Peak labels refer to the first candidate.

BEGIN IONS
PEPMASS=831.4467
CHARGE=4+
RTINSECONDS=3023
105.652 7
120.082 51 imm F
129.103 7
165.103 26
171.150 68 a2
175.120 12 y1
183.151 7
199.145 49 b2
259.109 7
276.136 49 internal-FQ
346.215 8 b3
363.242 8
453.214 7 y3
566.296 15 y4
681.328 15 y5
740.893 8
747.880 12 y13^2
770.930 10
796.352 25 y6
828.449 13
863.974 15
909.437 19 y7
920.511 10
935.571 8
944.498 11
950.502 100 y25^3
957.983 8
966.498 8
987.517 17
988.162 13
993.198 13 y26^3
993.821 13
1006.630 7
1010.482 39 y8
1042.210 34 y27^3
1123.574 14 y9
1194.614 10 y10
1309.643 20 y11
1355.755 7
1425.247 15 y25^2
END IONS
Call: VVFQPINLDRLLASFDGKDAITLDDIYDR
Estimated probability: 99%
Precursor error: +10.0 ppm
Intensity explained: 74%
Cleavages seen: 14 of 28
Source protein: Large ribosomal subunit protein uL15 (rplO, A0A4P6HP19)
Residues: 73-101
Precursor neutral mass: 3321.758 Da

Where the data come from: Digestion was done with trypsin. Instrument and fragmentation method: Orbitrap Exploris 480, HCD.